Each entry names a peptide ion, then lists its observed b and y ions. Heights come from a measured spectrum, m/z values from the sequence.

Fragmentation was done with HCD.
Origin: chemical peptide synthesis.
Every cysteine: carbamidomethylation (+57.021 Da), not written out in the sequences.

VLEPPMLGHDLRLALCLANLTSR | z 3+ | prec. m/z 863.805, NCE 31
175.119	38	y1
213.160	395	b2
342.202	73	b3
536.308	60	b5
590.326	37	y5
661.363	39	y6
750.938	511	y13^2
774.447	42	y7
780.432	29	b7
808.451	61	y14^2
876.981	62	y15^2
905.491	321	y16^2
934.477	32	y8
962.033	140	y17^2
1027.553	92	y18^2
1076.080	467	y19^2
1089.540	33	b10
1124.606	999	y20^2
1189.128	278	y21^2

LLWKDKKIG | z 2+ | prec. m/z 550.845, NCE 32
189.123	390	y2
227.175	397	b2
317.218	225	y3
344.721	58	y6^2
437.761	999	y7^2
445.313	286	y4
456.787	546	b7^2
494.303	569	y8^2
513.329	624	b8^2
560.340	394	y5
656.377	251	b5
688.435	688	y6
784.472	106	b6
874.515	880	y7
912.567	356	b7
987.599	126	y8

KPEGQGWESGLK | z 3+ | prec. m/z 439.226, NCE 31
147.113	708	y1
159.113	44	y3^2
226.155	222	b2
260.197	143	y2
270.642	65	b5^2
317.218	133	y3
355.198	107	b3
404.250	700	y4
412.219	138	b4
533.293	999	y5
540.278	189	b5
585.283	70	b11^2
597.299	486	b6
719.372	82	y6
776.394	239	y7
783.378	145	b7

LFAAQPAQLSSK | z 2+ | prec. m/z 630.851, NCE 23
147.113	4	y1
234.145	19	y2
261.160	340	b2
321.177	44	y3
332.197	268	b3
365.708	9	y7^2
403.234	149	b4
429.738	23	y8^2
434.261	35	y4
465.256	9	y9^2
500.775	64	y10^2
531.293	226	b5
562.320	20	y5
574.309	70	y11^2
628.345	5	b6
633.357	22	y6
699.382	10	b7
730.409	999	y7
827.441	15	b8
858.468	210	y8
929.505	231	y9
940.525	17	b9
1000.542	427	y10
1027.557	4	b10
1147.611	17	y11

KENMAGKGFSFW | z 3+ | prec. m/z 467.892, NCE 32
205.097	999	y1
258.145	83	b2
352.166	69	y2
372.188	117	b3
439.198	40	y3
482.239	37	b9^2
503.228	168	b4
525.755	75	b10^2
574.265	186	b5
631.287	117	b6
759.382	129	b7
816.403	82	b8
828.404	65	y7

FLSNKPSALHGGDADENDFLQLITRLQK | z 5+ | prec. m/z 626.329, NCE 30
147.113	189	y1
261.160	389	b2
275.171	69	y2
323.206	34	y5^2
348.192	61	b3
371.577	21	y9^3
379.748	123	y6^2
388.255	73	y3
436.290	216	y7^2
442.226	42	b13^3
462.235	61	b4
500.319	429	y8^2
504.248	64	b15^3
544.357	109	y4
548.301	78	b10^2
556.861	759	y9^2
576.812	40	b11^2
578.312	20	y14^3
590.330	64	b5
605.322	46	b12^2
623.618	27	b18^3
630.395	595	y10^2
645.404	512	y5
659.341	24	y17^3
662.836	259	b13^2
687.909	358	y11^2
698.354	282	b14^2
724.034	56	y19^3
744.930	293	y12^2
755.868	999	b15^2
758.488	694	y6
774.414	34	b7
809.452	95	y13^2
820.389	423	b16^2
845.452	52	b8
846.770	116	y23^3
871.572	625	y7
877.411	88	b17^2
889.468	22	y24^3
902.484	45	y15^2
934.924	326	b18^2
958.536	85	b9
999.631	348	y8
1017.019	77	y18^2
1085.548	32	y19^2
1095.595	50	b10
1112.715	62	y9

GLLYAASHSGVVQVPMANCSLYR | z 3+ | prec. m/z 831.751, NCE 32
171.113	56	b2
175.119	60	y1
284.197	111	b3
338.182	15	y2
447.260	19	b4
451.266	18	y3
518.297	18	b5
538.298	23	y4
556.255	242	y9^2
578.311	13	b12^2
605.789	11	y10^2
691.875	13	b14^2
698.329	45	y5
719.352	18	y12^2
812.372	80	y6
883.409	190	y7
900.457	44	b9
957.479	116	b10
1014.450	109	y8
1056.547	276	b11
1111.502	999	y9
1155.616	158	b12
1210.571	69	y10
1283.674	125	b13
1338.629	34	y11
1382.743	59	b14

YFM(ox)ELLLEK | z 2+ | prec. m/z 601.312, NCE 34
147.113	432	y1
276.155	445	y2
311.139	287	b2
389.239	622	y3
446.246	45	y7^2
458.174	174	b3
502.324	401	y4
519.781	281	y8^2
587.217	115	b4
615.408	400	y5
700.301	114	b5
744.450	720	y6
891.486	999	y7
1038.554	310	y8

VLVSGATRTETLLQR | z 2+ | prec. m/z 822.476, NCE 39
175.119	746	y1
213.160	999	b2
303.178	72	y2
312.228	59	b3
416.262	72	y3
529.346	73	y4
594.838	24	y10^2
623.349	66	y11^2
628.366	41	b7
630.393	208	y5
666.865	30	y12^2
716.399	48	y13^2
759.436	64	y6
772.941	44	y14^2
784.468	64	b8
860.484	215	y7
1014.558	85	b10
1115.605	78	b11
1228.690	270	b12
1341.774	63	b13
1469.832	44	b14

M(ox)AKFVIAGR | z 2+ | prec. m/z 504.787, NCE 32
175.119	98	y1
219.080	148	b2
232.140	60	y2
303.178	135	y3
331.703	9	y6^2
347.175	57	b3
395.750	214	y7^2
416.262	304	y4
431.269	59	y8^2
494.243	64	b4
515.330	508	y5
593.312	35	b5
662.398	999	y6
706.396	25	b6
790.493	292	y7
834.454	15	b8

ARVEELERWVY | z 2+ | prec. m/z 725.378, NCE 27
182.081	159	y1
228.146	201	b2
281.150	97	y2
327.214	49	b3
456.257	283	b4
492.267	722	b8^2
585.299	646	b5
585.307	646	b9^2
623.330	338	y4
634.841	999	b10^2
698.383	115	b6
752.373	85	y5
827.426	336	b7
865.457	291	y6
994.499	323	y7
1123.542	199	y8
1222.610	392	y9

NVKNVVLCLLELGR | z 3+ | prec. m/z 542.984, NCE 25
175.119	34	y1
214.119	79	b2
228.632	8	b4^2
232.140	160	y2
278.166	18	b5^2
294.179	80	y5^2
327.700	140	b6^2
342.214	30	b3
345.224	277	y3
350.721	51	y6^2
384.242	125	b7^2
430.737	191	y7^2
456.257	54	b4
464.258	233	b8^2
474.267	780	y4
487.279	126	y8^2
520.800	126	b9^2
536.813	4	y9^2
555.325	400	b5
577.342	30	b10^2
587.351	999	y5
641.863	19	b11^2
654.393	439	b6
698.405	6	b12^2
700.435	560	y6
707.416	124	y12^2
756.950	10	y13^2
767.477	273	b7
860.466	439	y7
927.508	204	b8
973.550	238	y8
1040.592	119	b9
1072.618	7	y9
1153.676	4	b10
1282.719	4	b11
1285.730	4	y11

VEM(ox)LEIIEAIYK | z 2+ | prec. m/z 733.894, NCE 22
147.113	87	y1
229.118	332	b2
310.176	383	y2
376.154	503	b3
423.260	121	y3
489.238	252	b4
494.297	199	y4
546.321	8	y9^2
618.280	425	b5
619.839	999	y10^2
623.340	332	y5
684.360	266	y11^2
731.364	358	b6
736.424	680	y6
844.448	135	b7
849.508	635	y7
973.491	75	b8
978.551	642	y8
1044.528	136	b9
1091.635	469	y9
1157.612	122	b10
1238.670	331	y10
1320.676	24	b11
1367.713	14	y11